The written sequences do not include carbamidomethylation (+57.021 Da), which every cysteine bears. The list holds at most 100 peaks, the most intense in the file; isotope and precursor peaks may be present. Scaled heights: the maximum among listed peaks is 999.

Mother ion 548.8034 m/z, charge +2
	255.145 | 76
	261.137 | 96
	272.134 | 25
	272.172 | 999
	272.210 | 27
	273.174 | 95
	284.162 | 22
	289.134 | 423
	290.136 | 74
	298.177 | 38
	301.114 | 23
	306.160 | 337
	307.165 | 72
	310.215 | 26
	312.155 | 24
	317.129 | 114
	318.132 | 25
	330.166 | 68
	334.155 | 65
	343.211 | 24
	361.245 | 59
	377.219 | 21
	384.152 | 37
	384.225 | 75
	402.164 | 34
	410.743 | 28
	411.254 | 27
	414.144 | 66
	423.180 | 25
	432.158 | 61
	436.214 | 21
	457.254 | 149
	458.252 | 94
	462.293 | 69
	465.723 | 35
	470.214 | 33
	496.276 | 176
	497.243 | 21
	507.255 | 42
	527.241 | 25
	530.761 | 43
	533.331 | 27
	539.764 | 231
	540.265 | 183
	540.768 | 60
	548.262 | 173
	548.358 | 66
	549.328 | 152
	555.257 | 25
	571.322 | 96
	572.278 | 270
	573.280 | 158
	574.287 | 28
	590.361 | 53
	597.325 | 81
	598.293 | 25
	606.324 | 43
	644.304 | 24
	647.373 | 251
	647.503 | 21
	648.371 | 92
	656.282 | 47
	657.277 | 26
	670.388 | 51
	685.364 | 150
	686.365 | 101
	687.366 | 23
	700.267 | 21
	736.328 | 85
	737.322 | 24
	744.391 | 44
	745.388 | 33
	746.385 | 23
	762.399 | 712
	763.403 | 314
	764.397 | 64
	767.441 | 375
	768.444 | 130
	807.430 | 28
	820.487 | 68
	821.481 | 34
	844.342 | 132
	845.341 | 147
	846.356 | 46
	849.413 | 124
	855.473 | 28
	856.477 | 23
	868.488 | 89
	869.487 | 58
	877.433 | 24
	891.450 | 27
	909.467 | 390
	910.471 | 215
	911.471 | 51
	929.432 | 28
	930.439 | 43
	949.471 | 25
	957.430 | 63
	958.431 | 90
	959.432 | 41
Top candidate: DITPVLADPR
Conf.: high
Other candidates: none
Elemental formula: C48H81N13O16
Theoretical neutral mass: 1095.5924 Da
Intensity explained: 24%
Cleavages seen: 5 of 9
Measured neutral mass: 1095.592 Da
Marked peaks: {"272.17": "y2", "767.44": "y7", "496.28": "int PVLAD", "768.44": "y7 isotope", "571.32": "y5", "273.17": "y2 isotope", "868.49": "y8", "255.15": "y2-NH3", "384.23": "y7++", "330.17": "b3", "869.49": "y8 isotope", "670.39": "y6", "298.18": "int TPV", "807.43": "b8-H2O", "310.22": "int PVL", "312.16": "b3-H2O"}
Probably co-isolated: AGGHFGEMGLIDNAPR/3 at m/z 547.93, with y3 343.21, y4 457.25, b5 470.21, y5 572.28, b7 656.28, y6 685.36, b9 844.34, y8 855.47, b10 957.43

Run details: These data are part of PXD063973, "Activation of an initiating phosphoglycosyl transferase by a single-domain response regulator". Sample species: Myxococcus xanthus DK 1622. Conditions of this sample: strain: DK1622 background; material: cells. Peptides were generated by digestion with trypsin. Note that the data were acquired on Orbitrap Exploris 480 with HCD fragmentation.